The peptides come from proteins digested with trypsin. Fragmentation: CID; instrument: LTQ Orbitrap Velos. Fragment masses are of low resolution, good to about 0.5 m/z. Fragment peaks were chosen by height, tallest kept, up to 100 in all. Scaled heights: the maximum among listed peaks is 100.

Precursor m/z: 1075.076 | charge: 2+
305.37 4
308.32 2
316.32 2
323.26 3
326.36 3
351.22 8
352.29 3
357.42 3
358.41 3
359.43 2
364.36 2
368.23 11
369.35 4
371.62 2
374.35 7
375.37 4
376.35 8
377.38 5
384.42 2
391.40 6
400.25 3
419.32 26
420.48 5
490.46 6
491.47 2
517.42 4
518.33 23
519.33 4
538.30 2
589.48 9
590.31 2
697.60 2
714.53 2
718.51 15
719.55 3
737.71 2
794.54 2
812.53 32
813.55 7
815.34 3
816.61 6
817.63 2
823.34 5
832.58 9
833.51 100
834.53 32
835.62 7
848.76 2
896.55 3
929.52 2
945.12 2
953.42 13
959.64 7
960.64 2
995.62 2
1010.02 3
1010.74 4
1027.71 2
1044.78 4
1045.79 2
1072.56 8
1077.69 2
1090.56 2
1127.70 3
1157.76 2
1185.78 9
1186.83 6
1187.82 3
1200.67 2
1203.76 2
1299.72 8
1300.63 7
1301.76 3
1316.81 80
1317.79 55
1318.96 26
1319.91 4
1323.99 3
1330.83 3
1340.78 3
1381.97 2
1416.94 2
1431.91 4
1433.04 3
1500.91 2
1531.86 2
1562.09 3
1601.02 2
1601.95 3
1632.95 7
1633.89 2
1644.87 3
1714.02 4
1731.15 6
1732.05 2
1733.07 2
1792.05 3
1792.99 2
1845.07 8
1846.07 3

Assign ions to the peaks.
| m/z | ion |
|---|---|
| 391.40 | a1 |
| 419.32 | b1 |
| 420.48 | b1 isotope |
| 490.46 | a2 |
| 518.33 | b2 |
| 519.33 | b2 isotope |
| 589.48 | b3 |
| 590.31 | b3 isotope |
| 718.51 | b4 |
| 719.55 | b4 isotope |
| 833.51 | b5 |
| 834.53 | b5 isotope |
| 953.42 | b14++ |
| 1200.67 | b8 |
| 1299.72 | y11-NH3 |
| 1300.63 | y11-NH3 isotope |
| 1316.81 | y11 |
| 1317.79 | y11 isotope |
| 1431.91 | y12 |
| 1433.04 | y12 isotope |
| 1644.87 | b12 |
| 1714.02 | y15-NH3 |
| 1792.05 | b13 |
| 1792.99 | b13 isotope |

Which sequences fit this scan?
  [iTRAQ8plex]-NVAEDPNRESLDFLLL (99%)

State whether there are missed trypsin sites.
1, namely after R8.

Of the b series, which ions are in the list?
b1, b2, b3, b4, b5, b8, b12, b13 and b14.